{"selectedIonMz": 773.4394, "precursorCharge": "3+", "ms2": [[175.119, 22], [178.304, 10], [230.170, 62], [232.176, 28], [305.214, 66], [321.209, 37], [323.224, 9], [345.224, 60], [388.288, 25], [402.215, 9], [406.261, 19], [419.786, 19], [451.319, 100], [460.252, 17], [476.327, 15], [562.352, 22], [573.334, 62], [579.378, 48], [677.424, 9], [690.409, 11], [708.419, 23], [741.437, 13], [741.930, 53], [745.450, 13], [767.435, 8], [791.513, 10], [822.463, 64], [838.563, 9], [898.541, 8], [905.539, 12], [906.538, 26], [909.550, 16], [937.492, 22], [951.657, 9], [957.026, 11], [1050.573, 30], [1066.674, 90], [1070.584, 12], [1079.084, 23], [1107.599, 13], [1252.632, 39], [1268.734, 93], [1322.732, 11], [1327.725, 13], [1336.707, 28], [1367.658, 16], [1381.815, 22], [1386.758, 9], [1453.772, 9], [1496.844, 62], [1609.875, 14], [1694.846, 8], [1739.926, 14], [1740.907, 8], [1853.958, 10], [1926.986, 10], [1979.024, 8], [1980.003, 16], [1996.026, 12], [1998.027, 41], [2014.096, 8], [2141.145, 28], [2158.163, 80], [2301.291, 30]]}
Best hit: (tmtpro)-TK(tmtpro)IDSDLDNEQK(tmtpro)
Estimated confidence: confident
Formula: C81[13C]21H171N19[15N]6O34
Precursor mass error: +0.7 ppm
Intensity explained: 47%
Backbone bonds with an ion: 10 of 11
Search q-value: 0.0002
Marked peaks:
ion	m/z
whole tag	305.21
b1	406.26
b2++	419.79
y1	451.32
b3++	476.33
y2-NH3	562.35
y2	579.38
y3-H2O	690.41
y3	708.42
precursor-H2O+++	767.44
y4	822.46
b2	838.56
y5	937.49
y11++	957.03
y6	1050.57
b4	1066.67
y8	1252.63
b6	1268.73
y9	1367.66
b7	1381.82
b8	1496.84
b10	1739.93

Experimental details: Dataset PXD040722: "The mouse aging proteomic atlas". Organism(s): Mus musculus. Digestion enzyme: trypsin. Spectra from Orbitrap Fusion Lumos.